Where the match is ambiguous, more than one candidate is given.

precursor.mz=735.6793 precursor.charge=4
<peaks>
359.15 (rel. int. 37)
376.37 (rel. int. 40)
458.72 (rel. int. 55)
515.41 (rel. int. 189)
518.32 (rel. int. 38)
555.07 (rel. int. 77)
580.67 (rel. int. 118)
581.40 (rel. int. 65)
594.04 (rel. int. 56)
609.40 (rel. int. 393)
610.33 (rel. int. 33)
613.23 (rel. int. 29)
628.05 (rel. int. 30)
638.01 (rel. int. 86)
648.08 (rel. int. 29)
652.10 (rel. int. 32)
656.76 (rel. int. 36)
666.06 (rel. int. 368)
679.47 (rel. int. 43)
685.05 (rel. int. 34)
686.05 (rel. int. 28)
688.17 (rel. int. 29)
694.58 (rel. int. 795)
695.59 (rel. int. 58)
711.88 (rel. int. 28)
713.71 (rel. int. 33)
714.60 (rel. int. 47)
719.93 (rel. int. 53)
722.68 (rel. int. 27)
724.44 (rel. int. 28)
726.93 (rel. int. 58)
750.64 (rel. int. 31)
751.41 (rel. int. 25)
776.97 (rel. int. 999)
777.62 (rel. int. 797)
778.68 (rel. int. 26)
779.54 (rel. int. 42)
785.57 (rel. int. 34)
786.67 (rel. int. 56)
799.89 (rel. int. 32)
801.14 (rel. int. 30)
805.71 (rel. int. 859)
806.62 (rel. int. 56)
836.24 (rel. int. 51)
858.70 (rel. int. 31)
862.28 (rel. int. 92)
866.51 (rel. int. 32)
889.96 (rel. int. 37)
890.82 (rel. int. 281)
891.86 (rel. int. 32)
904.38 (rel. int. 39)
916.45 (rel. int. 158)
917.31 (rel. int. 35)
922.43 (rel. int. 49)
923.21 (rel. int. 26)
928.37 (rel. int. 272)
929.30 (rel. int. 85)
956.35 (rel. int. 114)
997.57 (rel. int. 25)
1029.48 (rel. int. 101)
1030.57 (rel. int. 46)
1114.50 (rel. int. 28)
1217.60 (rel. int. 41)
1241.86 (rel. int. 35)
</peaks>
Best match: (tmt)-VSGC(cam)DPAIMGIGPVPAITGALK(tmt)K(tmt) (90%)
Mods: a TMT 6/10/11-plex tag on the N-terminus, carbamidomethylation on C4, a TMT 6/10/11-plex tag on K22 and a TMT 6/10/11-plex tag on K23; Chemical formula: C123[13C]12H230N29[15N]3O35S2; Calculated monoisotopic mass: 2938.6956 Da; Source protein: 3-ketoacyl-CoA thiolase, mitochondrial (Acaa2, P13437); Position in protein: 284-306; Taxon: Rattus norvegicus; Precursor neutral mass: 2938.688 Da; Specificity: one end was not made by the enzyme; Order taken from the database: V1-A7, P13-K22
Peak identities: 376.37: y(1) | 776.97: y(11)^2 | 805.71: y(12)^2 | 862.28: y(13)^2 | 890.82: y(14)^2 | 956.35: y(15)^2 | 638.01: y(15)^3 | 916.45: b(7) | 1029.48: b(8) | 515.41: b(8)^2 | 580.67: b(9)^2 | 1217.60: b(10) | 609.40: b(10)^2 | 666.06: b(11)^2 | 694.58: b(12)^2 | 1241.86: y(8)-18 | 917.31: b(7) 13C | 1030.57: b(8) 13C

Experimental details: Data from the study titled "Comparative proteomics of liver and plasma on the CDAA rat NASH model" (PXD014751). The analysed material came from Rattus norvegicus. Proteolysis: trypsin. Which instrument and fragmentation? Orbitrap Fusion Lumos and CID. Fragment m/z values are accurate only to about 0.5.